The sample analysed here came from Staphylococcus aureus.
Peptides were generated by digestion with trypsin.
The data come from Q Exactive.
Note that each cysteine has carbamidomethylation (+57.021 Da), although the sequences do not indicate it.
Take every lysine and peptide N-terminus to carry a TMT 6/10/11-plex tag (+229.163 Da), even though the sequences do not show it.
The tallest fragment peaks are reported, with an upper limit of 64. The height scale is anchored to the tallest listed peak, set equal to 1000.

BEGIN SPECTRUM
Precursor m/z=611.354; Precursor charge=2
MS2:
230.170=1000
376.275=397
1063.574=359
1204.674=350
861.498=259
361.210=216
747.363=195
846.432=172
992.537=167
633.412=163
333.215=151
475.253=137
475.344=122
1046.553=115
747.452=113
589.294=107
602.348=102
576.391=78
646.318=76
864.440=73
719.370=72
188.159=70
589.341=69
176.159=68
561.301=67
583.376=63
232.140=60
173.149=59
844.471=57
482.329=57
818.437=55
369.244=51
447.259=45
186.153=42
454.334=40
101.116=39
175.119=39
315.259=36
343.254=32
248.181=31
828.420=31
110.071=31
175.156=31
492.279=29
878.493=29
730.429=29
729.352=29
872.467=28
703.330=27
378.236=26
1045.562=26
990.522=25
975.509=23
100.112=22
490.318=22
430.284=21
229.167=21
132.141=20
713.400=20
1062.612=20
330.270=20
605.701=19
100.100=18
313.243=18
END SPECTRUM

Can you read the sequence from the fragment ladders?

Given a precursor m/z of 611.354 and a charge of 2+, the neutral mass equals 1220.693 Da.

y series, C-terminal residue first, counted from water plus a proton (19.018):
y1 376.275: +357.257 = K(+229.16)
y2 475.344: +99.069 = V
y3 576.391: +101.047 = T
y4 633.412: +57.021 = G
y5 747.452: +114.040 = N
y6 861.498: +114.046 = N
How far from the last y ion to MH+? 360.20 = M with the terminal +229.16

The b ions, taken from the N-terminus, build up from a proton (1.007):
b1 361.210: +360.203 = M with the terminal +229.16
b2 475.253: +114.043 = N
b3 589.294: +114.041 = N
b4 646.318: +57.024 = G
b5 747.363: +101.045 = T
b6 846.432: +99.069 = V
The last b ion falls 357.26 short of MH+ minus water, which corresponds to K(+229.16)

It matches MNNGTVK, which is 1220.695 Da by calculation.

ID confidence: 0.99
What each peak is: 230.170: whole tag; 333.215: a1; 361.210: b1; 376.275: y1; 447.259: a2; 475.253: b2; 475.344: y2; 561.301: a3; 576.391: y3; 589.294: b3; 602.348: p-H2O²⁺; 633.412: y4; 646.318: b4; 719.370: a5; 729.352: b5-H2O; 730.429: y5-NH3; 747.363: b5; 747.452: y5; 818.437: a6; 828.420: b6-H2O; 844.471: y6-NH3; 846.432: b6; 861.498: y6